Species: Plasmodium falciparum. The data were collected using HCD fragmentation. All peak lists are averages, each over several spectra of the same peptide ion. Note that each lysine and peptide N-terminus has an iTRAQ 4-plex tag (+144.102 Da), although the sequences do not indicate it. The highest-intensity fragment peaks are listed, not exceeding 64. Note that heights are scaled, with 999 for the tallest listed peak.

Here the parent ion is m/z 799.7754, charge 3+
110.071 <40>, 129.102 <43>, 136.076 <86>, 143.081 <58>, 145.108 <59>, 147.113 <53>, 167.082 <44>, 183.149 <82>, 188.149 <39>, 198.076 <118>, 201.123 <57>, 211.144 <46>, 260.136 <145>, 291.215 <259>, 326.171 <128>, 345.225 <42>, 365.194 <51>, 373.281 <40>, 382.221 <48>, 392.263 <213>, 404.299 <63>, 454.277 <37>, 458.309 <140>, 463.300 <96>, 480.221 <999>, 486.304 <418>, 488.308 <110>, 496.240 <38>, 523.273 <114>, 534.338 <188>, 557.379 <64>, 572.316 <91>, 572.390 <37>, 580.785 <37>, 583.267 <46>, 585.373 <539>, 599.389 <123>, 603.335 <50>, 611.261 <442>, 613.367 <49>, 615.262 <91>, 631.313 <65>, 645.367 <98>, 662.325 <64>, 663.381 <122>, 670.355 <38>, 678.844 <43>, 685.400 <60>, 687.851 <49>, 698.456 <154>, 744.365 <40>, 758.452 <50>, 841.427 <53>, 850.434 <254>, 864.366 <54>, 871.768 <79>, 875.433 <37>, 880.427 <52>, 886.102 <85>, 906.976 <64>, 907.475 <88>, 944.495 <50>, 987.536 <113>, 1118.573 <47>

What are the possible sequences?
#1 DILVLPLDLTDTGSHEAATK - 0.99

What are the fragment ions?
b4 = 585.373, b3 = 486.304, y1 = 291.215, y15(2+) = 850.434, y2 = 392.263, y4 = 534.338, b5 = 698.456, b1 = 260.136, a3 = 458.309, PLD internal = 326.171, y5 = 663.381, y9(2+) = 523.273, y5-H2O = 645.367, y3 = 463.300, y16(2+)+i = 907.475, LP-CO internal = 183.149, y11(2+) = 631.313, a4 = 557.379, y16(2+) = 906.976, whole tag = 145.108, AA internal = 143.081, y15-H2O(2+) = 841.427, y8 = 944.495, y12(2+) = 687.851, LP internal = 211.144, y12-H2O(2+) = 678.844, a2 = 345.225, immonium H = 110.071, y10(2+) = 580.785